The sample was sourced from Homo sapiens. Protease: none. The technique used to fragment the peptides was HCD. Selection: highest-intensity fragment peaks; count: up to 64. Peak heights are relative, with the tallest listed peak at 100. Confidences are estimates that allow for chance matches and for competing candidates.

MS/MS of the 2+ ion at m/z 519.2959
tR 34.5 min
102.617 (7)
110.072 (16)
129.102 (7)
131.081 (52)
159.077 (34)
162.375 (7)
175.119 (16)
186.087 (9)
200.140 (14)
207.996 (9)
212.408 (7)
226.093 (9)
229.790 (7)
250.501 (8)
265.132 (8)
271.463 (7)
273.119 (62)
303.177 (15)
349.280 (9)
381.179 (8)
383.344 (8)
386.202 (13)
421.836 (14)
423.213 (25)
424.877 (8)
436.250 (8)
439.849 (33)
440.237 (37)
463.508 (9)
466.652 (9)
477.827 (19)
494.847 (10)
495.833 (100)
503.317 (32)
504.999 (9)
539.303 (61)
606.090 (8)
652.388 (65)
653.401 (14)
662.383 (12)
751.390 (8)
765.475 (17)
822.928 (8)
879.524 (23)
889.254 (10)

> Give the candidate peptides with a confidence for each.
SANLIVHQR (99%)

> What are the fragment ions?
imm H 110.072, a2 131.081, b2 159.077, y1 175.119, internal AN 186.087, b3 273.119, y2 303.177, b4 386.202, y3-NH3 423.213, y3 440.237, y4 539.303, y5 652.388, y6 765.475, y7 879.524